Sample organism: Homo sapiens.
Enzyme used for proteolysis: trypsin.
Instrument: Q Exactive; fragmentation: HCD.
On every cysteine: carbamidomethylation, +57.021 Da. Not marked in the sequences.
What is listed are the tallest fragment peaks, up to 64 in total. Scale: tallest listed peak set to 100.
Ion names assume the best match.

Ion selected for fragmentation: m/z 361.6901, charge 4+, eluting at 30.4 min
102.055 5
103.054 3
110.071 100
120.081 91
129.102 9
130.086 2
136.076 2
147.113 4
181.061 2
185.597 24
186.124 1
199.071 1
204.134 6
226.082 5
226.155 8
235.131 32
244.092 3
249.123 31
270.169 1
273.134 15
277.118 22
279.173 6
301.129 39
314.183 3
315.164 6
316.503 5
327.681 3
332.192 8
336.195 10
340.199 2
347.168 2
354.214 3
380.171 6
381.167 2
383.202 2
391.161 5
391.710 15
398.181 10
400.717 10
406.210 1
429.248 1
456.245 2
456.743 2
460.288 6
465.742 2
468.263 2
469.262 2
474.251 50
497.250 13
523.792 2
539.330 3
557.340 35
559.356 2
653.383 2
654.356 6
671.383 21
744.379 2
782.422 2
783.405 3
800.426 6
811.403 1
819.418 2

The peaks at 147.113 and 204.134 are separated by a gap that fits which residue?
The match is glycine (G): gap 57.021, residue mass 57.021.

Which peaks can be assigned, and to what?
m/z 147.113: y1 +K
m/z 204.134: y2 +G
m/z 332.192: y3 +Q
m/z 460.288: y4 +K
m/z 557.340: y5 +P
m/z 279.173: y5++
m/z 671.383: y6 +N
m/z 336.195: y6++
m/z 800.426: y7 +E
m/z 400.717: y7++
m/z 474.251: y8++ +F
m/z 316.503: y8+++
m/z 301.129: b2 +HY
m/z 398.181: b3 +P
m/z 497.250: b4 +V
m/z 129.102: y1-H2O
m/z 130.086: y1-NH3
m/z 186.124: y2-H2O
m/z 314.183: y3-H2O
m/z 315.164: y3-NH3
m/z 654.356: y6-NH3
m/z 327.681: y6-NH3++
m/z 783.405: y7-NH3
m/z 391.710: y7-H2O++
m/z 465.742: y8-NH3++
m/z 380.171: b3-H2O
m/z 273.134: a2
m/z 226.082: internal-EN-H2O
m/z 226.155: internal-PK
m/z 244.092: internal-EN
m/z 249.123: internal-FE-CO
m/z 277.118: internal-FE
m/z 340.199: internal-NPK
m/z 354.214: internal-PKQ
m/z 391.161: internal-FEN
m/z 102.055: E immonium
m/z 110.071: H immonium
m/z 120.081: F immonium
m/z 136.076: Y immonium

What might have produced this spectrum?
1) HYPVFENPKQGK (confidence 0.99)

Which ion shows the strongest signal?
You are looking at H immonium at m/z 110.071, which corresponds to the immonium ion of histidine.

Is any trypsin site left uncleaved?
The number of missed sites is 1: after K9.

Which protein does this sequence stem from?
Double-stranded RNA-specific adenosine deaminase (ADAR, P55265), residues 988 to 999.

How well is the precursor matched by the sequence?
With a calculated m/z of 361.6899, the error comes to +0.4 ppm.